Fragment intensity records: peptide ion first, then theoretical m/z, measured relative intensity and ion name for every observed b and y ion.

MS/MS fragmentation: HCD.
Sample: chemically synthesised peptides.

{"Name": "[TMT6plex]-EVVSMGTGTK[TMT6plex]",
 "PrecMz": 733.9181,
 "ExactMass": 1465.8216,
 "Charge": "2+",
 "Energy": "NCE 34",
 "masses": [359.213, 376.276, 458.281, 477.323, 534.345, 557.350, 635.393, 644.382, 692.414, 775.422, 823.455, 832.444, 910.487, 933.491, 990.513, 1009.555, 1091.560, 1108.623],
 "heights": [100, 63, 95, 16, 32, 79, 21, 47, 84, 21, 32, 11, 68, 11, 5, 37, 11, 26],
 "assignment": ["b1", "y1", "b2", "y2", "y3", "b3", "y4", "b4", "y5", "b5", "y6", "b6", "y7", "b7", "b8", "y8", "b9", "y9"]}

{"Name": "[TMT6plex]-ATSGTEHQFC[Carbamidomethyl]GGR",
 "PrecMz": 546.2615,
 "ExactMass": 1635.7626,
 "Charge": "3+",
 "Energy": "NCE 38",
 "masses": [175.119, 289.162, 301.207, 402.255, 431.193, 449.193, 457.232, 489.287, 521.262, 546.308, 596.261, 647.356, 724.320, 776.399, 861.378, 990.421],
 "heights": [13, 14, 8, 13, 24, 34, 22, 10, 23, 21, 90, 40, 78, 100, 17, 5],
 "assignment": ["y1", "y3", "b1", "b2", "y7^2", "y4", "b7^2", "b3", "b8^2", "b4", "y5", "b5", "y6", "b6", "y7", "y8"]}

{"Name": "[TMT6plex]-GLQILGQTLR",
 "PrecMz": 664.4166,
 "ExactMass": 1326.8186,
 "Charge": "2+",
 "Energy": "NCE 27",
 "masses": [175.119, 287.192, 288.203, 400.276, 521.324, 528.334, 574.331, 641.418, 687.415, 754.502, 800.499, 928.557, 939.582, 1040.630, 1041.641, 1153.714],
 "heights": [100, 17, 13, 43, 19, 42, 39, 57, 41, 45, 27, 29, 26, 14, 18, 23],
 "assignment": ["y1", "b1", "y2", "b2", "y9^2", "b3", "y5", "b4", "y6", "b5", "y7", "y8", "b7", "b8", "y9", "b9"]}

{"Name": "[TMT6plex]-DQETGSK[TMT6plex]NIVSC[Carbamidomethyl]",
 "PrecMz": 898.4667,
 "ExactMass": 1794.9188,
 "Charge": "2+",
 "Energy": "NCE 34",
 "masses": [179.048, 266.081, 345.197, 365.149, 473.256, 602.298, 602.832, 659.854, 703.346, 716.396, 760.367, 765.930, 809.446, 847.399, 949.534, 1036.566, 1093.587, 1194.635, 1204.657, 1318.700, 1323.678, 1451.736],
 "heights": [9, 11, 46, 2, 14, 21, 16, 100, 9, 66, 6, 48, 17, 6, 2, 2, 5, 5, 1, 2, 2, 2],
 "assignment": ["y1", "y2", "b1", "y3", "b2", "b3", "b7^2", "b8^2", "b4", "b9^2", "b5", "b10^2", "b11^2", "b6", "y6", "y7", "y8", "y9", "b7", "b8", "y10", "y11"]}

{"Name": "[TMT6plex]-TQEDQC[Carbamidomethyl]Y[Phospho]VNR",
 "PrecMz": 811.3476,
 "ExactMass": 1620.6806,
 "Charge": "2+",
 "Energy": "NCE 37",
 "masses": [175.119, 289.162, 331.218, 388.230, 459.276, 588.319, 631.260, 703.346, 791.291, 831.405, 919.349, 991.435, 1034.376, 1163.419, 1234.465, 1333.533],
 "heights": [63, 18, 36, 11, 27, 29, 10, 100, 9, 33, 15, 26, 17, 5, 16, 8],
 "assignment": ["y1", "y2", "b1", "y3", "b2", "b3", "y4", "b4", "y5", "b5", "y6", "b6", "y7", "y8", "b7", "b8"]}

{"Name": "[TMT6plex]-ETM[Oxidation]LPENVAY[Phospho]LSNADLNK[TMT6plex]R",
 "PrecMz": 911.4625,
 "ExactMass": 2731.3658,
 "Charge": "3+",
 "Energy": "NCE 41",
 "masses": [175.119, 266.692, 323.714, 359.213, 380.256, 437.769, 460.260, 473.288, 530.309, 532.377, 573.825, 607.296, 630.367, 646.420, 720.380, 751.882, 759.504, 787.401, 836.935, 874.531, 945.568, 946.475, 1007.004, 1059.611, 1060.518, 1146.643, 1159.587, 1259.727, 1502.757, 1573.794],
 "heights": [53, 5, 10, 76, 98, 12, 90, 15, 15, 12, 20, 72, 23, 12, 100, 5, 72, 9, 5, 15, 18, 12, 10, 23, 15, 47, 6, 24, 6, 6],
 "assignment": ["y1", "y2^2", "y3^2", "b1", "y4^2", "y5^2", "b2", "y6^2", "y7^2", "y2", "y8^2", "b3", "y9^2", "y3", "b4", "y10^2", "y4", "y11^2", "y12^2", "y5", "y6", "b6", "y15^2", "y7", "b7", "y8", "b8", "y9", "y10", "y11"]}

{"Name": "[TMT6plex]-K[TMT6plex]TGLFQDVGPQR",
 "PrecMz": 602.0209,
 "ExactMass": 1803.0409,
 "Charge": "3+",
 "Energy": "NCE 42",
 "masses": [175.119, 294.218, 303.178, 344.742, 373.252, 400.230, 429.794, 457.252, 503.328, 556.320, 567.358, 587.428, 624.871, 671.347, 688.476, 702.916, 745.497, 799.406, 858.581, 946.474, 1005.650, 1059.558, 1116.580, 1217.627, 1248.735],
 "heights": [48, 9, 1, 10, 38, 8, 33, 26, 20, 100, 18, 5, 84, 13, 2, 9, 6, 8, 5, 8, 2, 3, 4, 7, 4],
 "assignment": ["y1", "b1^2", "y2", "b2^2", "b3^2", "y3", "b4^2", "y4", "b5^2", "y5", "b6^2", "b1", "b7^2", "y6", "b2", "b9^2", "b3", "y7", "b4", "y8", "b5", "y9", "y10", "y11", "b7"]}